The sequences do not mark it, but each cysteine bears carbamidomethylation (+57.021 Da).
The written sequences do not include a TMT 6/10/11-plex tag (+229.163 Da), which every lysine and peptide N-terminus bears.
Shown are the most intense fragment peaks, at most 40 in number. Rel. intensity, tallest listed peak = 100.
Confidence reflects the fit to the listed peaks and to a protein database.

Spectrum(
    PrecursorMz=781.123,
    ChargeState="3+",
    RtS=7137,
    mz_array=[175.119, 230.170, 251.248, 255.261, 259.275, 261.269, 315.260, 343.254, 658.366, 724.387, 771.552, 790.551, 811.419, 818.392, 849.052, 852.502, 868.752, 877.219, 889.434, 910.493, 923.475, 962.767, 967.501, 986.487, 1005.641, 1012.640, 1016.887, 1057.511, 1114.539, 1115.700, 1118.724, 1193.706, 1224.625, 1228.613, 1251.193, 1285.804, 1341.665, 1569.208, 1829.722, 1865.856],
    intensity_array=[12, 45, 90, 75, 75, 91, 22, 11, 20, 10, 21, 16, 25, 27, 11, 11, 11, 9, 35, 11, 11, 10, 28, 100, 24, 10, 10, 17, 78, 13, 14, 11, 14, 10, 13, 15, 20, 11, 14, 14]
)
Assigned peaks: 790.551 (y3), 1005.641 (y5), 1118.724 (y6), 343.254 (b1), 724.387 (b4), 811.419 (b5), 910.493 (b6), 967.501 (b7), 315.260 (a1), 230.170 (intact tag)
Proposed peptides:
1. IMSYSVGQQLSQGKK [0.99]
Modified residues: only the fixed ones; Chemical formula: C95[13C]12H180N23[15N]3O29S; Theoretical neutral mass: 2340.3444 Da; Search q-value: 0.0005; Species: Mytilus galloprovincialis; Residues whose order the peaks leave open: M2-Y4, S11-Q12, G13-K15

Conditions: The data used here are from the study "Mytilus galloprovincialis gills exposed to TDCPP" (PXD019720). The sample comes from Mytilus galloprovincialis. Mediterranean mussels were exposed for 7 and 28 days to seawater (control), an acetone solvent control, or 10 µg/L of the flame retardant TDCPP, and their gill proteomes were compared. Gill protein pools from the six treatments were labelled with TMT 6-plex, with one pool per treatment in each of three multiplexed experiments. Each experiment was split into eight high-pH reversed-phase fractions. Conditions of this sample: run type: fraction series; material: gills; mixed conditions: control, solvent control (acetone) and TDCPP 10 µg/L at 7 and 28 days; extract: high pH reversed-phase peptide fraction; fraction: fraction 8. The proteins had been digested by trypsin. Measured on LTQ Orbitrap Elite.